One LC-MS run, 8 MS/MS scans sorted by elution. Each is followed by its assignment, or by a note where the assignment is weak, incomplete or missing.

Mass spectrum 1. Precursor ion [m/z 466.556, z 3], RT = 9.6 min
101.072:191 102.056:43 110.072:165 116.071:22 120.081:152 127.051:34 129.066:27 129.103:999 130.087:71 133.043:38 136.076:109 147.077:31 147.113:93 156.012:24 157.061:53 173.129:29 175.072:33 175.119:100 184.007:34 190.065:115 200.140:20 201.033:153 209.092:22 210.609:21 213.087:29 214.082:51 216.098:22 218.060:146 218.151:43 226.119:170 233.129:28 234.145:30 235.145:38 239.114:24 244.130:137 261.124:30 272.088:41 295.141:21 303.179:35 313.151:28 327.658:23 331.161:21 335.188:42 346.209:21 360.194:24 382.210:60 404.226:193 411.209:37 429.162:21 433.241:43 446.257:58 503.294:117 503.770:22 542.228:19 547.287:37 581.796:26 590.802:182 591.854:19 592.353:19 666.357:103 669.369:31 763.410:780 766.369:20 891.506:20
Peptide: unknown

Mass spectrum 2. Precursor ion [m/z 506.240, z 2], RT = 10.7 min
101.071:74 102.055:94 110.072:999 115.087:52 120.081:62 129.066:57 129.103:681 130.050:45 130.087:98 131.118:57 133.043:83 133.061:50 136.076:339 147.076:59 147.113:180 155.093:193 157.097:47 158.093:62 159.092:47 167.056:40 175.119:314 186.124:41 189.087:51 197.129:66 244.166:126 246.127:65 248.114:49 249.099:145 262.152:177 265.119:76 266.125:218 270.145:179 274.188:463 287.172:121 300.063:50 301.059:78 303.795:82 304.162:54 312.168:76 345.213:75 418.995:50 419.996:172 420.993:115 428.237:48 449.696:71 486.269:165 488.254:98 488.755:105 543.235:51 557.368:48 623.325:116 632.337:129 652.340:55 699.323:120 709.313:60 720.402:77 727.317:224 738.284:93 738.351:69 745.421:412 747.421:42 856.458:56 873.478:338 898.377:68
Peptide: IC(cam)DHPDVR 90%
Annotation:
imm H 110.072
imm C(cam) 133.043
y1-NH3 158.093
y1 175.119
a2 246.127
y2 274.188
y5++ 312.168
y7++ 449.696
y4 486.269
y5 623.325
b6 738.284
y6 738.351
y7 898.377

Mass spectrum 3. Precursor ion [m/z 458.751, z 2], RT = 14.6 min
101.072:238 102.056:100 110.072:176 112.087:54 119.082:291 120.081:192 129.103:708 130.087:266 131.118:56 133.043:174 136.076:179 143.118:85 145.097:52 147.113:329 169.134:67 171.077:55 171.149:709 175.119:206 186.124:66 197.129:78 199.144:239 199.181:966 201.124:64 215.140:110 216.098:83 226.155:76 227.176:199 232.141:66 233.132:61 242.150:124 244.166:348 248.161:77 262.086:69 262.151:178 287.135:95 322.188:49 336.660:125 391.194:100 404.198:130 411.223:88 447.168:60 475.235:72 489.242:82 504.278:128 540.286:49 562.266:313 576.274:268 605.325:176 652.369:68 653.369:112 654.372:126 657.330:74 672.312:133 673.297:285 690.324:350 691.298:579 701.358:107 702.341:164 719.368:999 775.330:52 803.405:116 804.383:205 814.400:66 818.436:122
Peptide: LLQSAC(cam)PK 99%
Annotation:
imm Q 101.072
y1-H2O 129.103
y1-NH3 130.087
imm C(cam) 133.043
y1 147.113
a2 199.181
y2-H2O 226.155
b2 227.176
y2 244.166
QSA internal 287.135
y6-H2O++ 336.660
y3 404.198
QSAC(cam) internal 447.168
y4 475.235
y5 562.266
y6-H2O 672.312
y6-NH3 673.297
y6 690.324
y7 803.405

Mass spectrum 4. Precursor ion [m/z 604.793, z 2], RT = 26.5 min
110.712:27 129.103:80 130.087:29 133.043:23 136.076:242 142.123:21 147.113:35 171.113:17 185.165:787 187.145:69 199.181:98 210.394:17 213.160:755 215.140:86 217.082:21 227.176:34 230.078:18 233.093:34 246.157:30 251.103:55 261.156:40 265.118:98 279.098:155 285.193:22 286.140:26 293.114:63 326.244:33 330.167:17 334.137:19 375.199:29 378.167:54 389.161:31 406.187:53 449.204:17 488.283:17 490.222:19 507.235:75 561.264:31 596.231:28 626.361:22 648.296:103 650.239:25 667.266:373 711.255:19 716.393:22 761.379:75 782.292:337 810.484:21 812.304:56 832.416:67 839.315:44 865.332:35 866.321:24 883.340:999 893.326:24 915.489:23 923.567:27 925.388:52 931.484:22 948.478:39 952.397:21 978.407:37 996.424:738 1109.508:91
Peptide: unidentified

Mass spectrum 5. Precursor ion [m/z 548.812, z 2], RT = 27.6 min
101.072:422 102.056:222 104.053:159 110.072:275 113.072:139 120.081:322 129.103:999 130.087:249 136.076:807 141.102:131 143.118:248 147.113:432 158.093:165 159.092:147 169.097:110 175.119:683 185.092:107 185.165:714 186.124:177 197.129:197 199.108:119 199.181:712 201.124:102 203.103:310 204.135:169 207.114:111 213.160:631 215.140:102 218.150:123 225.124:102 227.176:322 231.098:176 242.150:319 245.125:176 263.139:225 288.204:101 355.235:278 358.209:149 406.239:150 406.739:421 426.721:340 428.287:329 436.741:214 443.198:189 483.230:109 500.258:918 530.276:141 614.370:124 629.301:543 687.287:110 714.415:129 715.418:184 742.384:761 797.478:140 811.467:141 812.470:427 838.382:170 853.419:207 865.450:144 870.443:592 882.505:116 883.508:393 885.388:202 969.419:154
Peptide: ILQIEPNNR 90%
Annotation:
imm Q 101.072
imm E 102.056
y1-NH3 158.093
y1 175.119
a2 199.181
b2 227.176
b3 355.235
y7-H2O++ 426.721
y4-NH3 483.230
y4 500.258
y5 629.301
y6 742.384
y7-NH3 853.419
y7 870.443
Likely also present: IVAPTNAPIAK (2+), giving y1 147.113, b2 213.160, y2 218.150, y4 428.287, y7 714.415, y8 811.467, y9 882.505

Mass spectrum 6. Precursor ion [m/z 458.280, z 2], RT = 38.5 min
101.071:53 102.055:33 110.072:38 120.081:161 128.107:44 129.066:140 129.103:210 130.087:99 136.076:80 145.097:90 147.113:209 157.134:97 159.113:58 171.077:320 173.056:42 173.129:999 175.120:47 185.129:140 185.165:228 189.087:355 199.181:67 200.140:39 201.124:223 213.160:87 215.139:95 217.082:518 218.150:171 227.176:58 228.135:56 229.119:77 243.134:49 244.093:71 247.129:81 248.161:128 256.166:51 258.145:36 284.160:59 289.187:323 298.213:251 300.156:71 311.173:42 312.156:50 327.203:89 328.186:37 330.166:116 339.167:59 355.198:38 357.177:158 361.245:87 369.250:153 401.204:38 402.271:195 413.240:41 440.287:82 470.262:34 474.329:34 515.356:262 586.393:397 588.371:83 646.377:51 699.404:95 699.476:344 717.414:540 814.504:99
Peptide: TDLPTKIK 60%
Annotation:
y1-H2O 129.103
y1-NH3 130.087
y1 147.113
a2 189.087
b2 217.082
b3-H2O 312.156
PTK internal 327.203
b3 330.166
LPTK internal 440.287
y5 586.393
y6 699.476
y7 814.504

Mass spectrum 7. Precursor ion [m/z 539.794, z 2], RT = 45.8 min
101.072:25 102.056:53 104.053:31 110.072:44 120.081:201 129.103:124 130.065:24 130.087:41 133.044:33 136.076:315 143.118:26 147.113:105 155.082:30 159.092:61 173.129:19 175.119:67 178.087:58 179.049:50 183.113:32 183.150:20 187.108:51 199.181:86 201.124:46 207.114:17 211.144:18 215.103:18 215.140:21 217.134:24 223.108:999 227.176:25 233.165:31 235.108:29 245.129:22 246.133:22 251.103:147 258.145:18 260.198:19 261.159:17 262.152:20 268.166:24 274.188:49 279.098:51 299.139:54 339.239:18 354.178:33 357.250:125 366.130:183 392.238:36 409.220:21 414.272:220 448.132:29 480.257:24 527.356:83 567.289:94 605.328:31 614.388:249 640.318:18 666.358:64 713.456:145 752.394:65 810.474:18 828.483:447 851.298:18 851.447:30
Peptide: unknown

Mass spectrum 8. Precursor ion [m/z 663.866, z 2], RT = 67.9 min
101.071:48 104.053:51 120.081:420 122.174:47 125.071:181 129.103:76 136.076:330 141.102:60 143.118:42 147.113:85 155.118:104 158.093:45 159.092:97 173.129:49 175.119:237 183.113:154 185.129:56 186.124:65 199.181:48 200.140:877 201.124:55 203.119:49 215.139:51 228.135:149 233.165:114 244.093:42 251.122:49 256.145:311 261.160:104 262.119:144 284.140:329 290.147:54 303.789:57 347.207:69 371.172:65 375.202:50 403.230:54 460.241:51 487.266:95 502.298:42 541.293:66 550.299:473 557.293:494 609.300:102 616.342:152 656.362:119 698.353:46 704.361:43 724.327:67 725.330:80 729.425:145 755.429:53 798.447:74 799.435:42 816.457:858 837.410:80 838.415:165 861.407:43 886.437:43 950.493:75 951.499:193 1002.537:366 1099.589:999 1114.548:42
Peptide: NIPWSLNVLDR 99%
Annotation:
y1-NH3 158.093
imm W 159.092
SL-CO internal 173.129
y1 175.119
SL-H2O internal 183.113
a2 200.140
SL internal 201.124
b2 228.135
PW-CO internal 256.145
PW internal 284.140
y2 290.147
PWS internal 371.172
y3 403.230
y4 502.298
y9-H2O++ 541.293
y9++ 550.299
y5 616.342
y6 729.425
y7-H2O 798.447
y7-NH3 799.435
y7 816.457
y8 1002.537
y9 1099.589

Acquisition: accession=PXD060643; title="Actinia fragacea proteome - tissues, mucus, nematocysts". The sample was sourced from Actinia fragacea. Sample conditions: extract: SDT buffer protein extract, trypsin digest. enzyme=trypsin. Spectra were recorded on Q Exactive HF using HCD fragmentation.